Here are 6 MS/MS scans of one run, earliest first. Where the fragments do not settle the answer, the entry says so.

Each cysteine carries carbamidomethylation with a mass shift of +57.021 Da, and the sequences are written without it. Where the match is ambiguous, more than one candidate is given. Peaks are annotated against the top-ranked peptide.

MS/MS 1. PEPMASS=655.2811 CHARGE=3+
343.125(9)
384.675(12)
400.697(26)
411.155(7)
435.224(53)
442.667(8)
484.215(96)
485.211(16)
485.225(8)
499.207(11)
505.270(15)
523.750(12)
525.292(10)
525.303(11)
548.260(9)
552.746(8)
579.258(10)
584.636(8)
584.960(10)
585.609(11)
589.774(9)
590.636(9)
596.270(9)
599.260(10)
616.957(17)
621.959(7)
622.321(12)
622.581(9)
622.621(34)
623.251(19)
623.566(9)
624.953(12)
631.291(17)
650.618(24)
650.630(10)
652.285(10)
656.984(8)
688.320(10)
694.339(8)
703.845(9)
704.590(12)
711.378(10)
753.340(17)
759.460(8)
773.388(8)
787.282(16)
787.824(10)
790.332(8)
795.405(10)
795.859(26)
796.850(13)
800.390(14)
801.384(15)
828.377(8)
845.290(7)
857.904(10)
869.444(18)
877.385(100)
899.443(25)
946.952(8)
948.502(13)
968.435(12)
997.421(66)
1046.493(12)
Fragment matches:
mz,ion
505.270,y4
484.215,y8(2+)
787.282,b7
442.667,b8(2+)
997.421,b9
499.207,b9(2+)
869.444,y8-H3PO4
435.224,y8-H3PO4(2+)
899.443,b9-H3PO4
622.621,precursor-H3PO4(3+)
Match: TSSKESS(ph)PIPS(ph)PTSDRK
How sure: 0.25
Competing matches: T(ph)SSKESSPIPS(ph)PTSDRK - 0.20; TS(ph)SKESSPIPS(ph)PTSDRK - 0.10; TSS(ph)KESSPIPS(ph)PTSDRK - 0.10
Too few site-determining ions to place the modification firmly.
Measured neutral mass: 1962.821 Da

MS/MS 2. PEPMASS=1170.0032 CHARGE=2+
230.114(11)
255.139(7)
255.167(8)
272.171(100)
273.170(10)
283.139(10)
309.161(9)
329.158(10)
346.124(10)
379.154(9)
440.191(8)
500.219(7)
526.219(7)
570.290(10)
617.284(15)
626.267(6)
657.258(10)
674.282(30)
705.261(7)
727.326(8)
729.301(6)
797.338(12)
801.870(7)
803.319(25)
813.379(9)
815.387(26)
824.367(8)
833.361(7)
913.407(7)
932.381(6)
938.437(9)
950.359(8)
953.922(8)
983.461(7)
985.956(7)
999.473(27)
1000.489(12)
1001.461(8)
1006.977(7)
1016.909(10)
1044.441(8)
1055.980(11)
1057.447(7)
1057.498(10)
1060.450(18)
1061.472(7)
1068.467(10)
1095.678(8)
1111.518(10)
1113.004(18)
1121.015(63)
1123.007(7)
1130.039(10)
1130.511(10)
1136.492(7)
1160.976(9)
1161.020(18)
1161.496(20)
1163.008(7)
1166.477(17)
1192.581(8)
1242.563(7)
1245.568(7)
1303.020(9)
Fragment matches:
mz,ion
272.171,y2
617.284,y5
815.387,y7
999.473,y9
1166.477,y10
833.361,y14(2+)
1055.980,y18(2+)
674.282,b6
803.319,b7
932.381,b8
1060.450,b9
824.367,y14-H2O(2+)
1006.977,y18-H3PO4(2+)
440.191,b4-H2O
657.258,b6-NH3
1242.563,b11-H3PO4
1121.015,precursor-H3PO4(2+)
1161.020,precursor-H2O(2+)
1161.496,precursor-NH3(2+)
230.114,int(TQ)
346.124,int(SEE)
Match: MPTQSEEEKLS(ph)PSPTTEDPR
How sure: 0.98
Competing matches: nothing close
Formula: C93H152N25O41PS
Explained intensity: 55%
Cleavages seen: 10 of 19
Measured neutral mass: 2337.992 Da

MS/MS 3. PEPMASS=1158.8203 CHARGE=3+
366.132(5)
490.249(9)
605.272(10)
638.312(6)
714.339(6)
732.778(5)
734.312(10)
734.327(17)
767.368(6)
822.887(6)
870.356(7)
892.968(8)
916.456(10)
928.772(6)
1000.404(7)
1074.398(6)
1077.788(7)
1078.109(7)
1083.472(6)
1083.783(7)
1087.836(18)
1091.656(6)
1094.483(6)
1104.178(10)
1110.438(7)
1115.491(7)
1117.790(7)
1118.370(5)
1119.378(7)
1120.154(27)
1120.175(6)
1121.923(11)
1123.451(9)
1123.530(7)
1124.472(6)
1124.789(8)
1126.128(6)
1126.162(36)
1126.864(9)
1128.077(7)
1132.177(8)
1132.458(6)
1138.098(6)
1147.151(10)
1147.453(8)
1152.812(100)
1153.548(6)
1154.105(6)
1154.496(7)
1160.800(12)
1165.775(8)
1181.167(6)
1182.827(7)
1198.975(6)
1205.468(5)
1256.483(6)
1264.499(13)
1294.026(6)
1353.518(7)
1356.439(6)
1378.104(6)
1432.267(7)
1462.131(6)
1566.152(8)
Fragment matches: none made
Match: no reliable match
Measured neutral mass: 3473.439 Da

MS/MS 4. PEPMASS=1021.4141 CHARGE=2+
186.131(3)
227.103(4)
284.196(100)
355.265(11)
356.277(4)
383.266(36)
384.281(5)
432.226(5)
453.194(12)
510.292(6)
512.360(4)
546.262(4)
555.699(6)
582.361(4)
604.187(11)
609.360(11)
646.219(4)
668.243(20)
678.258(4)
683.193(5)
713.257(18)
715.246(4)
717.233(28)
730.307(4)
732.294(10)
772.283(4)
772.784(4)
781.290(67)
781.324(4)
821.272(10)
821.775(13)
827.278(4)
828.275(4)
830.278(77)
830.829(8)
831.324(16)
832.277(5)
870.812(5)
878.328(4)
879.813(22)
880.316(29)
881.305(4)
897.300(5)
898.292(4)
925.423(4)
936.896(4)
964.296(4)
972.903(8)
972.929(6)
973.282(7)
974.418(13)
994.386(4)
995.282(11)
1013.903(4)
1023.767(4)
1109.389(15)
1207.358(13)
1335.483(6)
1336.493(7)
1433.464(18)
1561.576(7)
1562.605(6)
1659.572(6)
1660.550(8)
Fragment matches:
mz,ion
432.226,y3
546.262,y4
713.257,y5
828.275,y6
995.282,y7
1207.358,y9
604.187,y9(2+)
1433.464,y11
717.233,y11(2+)
1659.572,y13
830.278,y13(2+)
879.813,y14(2+)
284.196,b3
383.266,b4
609.360,b6
730.307,y6-H3PO4
897.300,y7-H3PO4
1109.389,y9-H3PO4
1335.483,y11-H3PO4
668.243,y11-H3PO4(2+)
1561.576,y13-H3PO4
781.290,y13-H3PO4(2+)
821.272,y13-H2O(2+)
821.775,y13-NH3(2+)
830.829,y14-H3PO4(2+)
870.812,y14-H2O(2+)
936.896,y16-H3PO4(2+)
227.103,int(PE)
453.194,int(PEPE)
880.316,y14(2+) M+1
1336.493,y11-H3PO4 M+1
Match: ALVVPEPEPDS(ph)DS(ph)NQER
How sure: 0.99
Competing matches: nothing close
Formula: C78H126N22O38P2
Explained intensity: 76%
Cleavages seen: 9 of 16
Measured neutral mass: 2040.814 Da

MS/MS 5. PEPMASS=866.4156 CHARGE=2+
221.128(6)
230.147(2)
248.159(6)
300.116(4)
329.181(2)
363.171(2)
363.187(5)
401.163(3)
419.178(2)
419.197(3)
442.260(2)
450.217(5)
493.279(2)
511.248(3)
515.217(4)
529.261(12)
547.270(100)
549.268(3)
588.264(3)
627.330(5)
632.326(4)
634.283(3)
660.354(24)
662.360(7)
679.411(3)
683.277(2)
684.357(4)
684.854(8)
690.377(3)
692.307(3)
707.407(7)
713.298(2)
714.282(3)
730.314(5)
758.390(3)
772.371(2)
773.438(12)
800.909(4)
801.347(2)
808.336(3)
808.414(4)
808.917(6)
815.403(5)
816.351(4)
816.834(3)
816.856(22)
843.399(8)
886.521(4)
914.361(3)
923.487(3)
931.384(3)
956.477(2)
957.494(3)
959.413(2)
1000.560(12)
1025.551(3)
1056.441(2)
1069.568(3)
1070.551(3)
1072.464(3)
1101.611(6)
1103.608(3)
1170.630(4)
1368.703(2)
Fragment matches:
mz,ion
248.159,y2
363.187,y3
450.217,y4
547.270,y5
660.354,y6
773.438,y7
886.521,y8
1000.560,y10
1101.611,y11
1072.464,b10
230.147,y2-H2O
529.261,y5-H2O
1170.630,y12-H3PO4
634.283,b6-H3PO4
221.128,a2
300.116,int(PSD)
329.181,int(TGGL)
401.163,int(PSDT)
Match: TFNTS(ph)TGGLLLPSDTK
How sure: 0.75
Competing matches: TFNT(ph)STGGLLLPSDTK - 0.20
Too few site-determining ions to place the modification firmly.
Measured neutral mass: 1730.817 Da

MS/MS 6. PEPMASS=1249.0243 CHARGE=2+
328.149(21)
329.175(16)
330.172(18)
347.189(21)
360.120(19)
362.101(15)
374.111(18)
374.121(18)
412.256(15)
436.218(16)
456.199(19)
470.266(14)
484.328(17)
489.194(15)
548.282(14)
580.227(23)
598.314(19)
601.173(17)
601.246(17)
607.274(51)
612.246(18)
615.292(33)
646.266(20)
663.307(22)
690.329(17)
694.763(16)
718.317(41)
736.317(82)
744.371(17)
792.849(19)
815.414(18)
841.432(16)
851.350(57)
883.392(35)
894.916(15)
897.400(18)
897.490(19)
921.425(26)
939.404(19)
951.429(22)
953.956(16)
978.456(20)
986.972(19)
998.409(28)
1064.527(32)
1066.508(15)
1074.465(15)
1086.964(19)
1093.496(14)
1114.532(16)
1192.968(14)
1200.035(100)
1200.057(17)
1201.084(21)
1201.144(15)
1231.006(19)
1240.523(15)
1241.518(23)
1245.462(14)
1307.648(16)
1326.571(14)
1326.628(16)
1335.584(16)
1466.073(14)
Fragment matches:
mz,ion
347.189,y3
607.274,y5
736.317,y6
851.350,y7
1335.584,y11
612.246,b5
329.175,y3-H2O
330.172,y3-NH3
718.317,y6-H2O
1074.465,y9-H2O
951.429,b8-H3PO4
694.763,b11-NH3(2+)
1200.035,precursor-H3PO4(2+)
1240.523,precursor-NH3(2+)
374.121,int(DEE)
Match: (pyro)-QLEEERNS(ph)LQDQLDEEMEAK
How sure: 0.90
Competing matches: nothing close
Formula: C98H158N27O45PS
Explained intensity: 36%
Cleavages seen: 6 of 19
Measured neutral mass: 2496.034 Da

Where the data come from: Sample organism: Homo sapiens. Protease used: trypsin. Spectra from autoflex.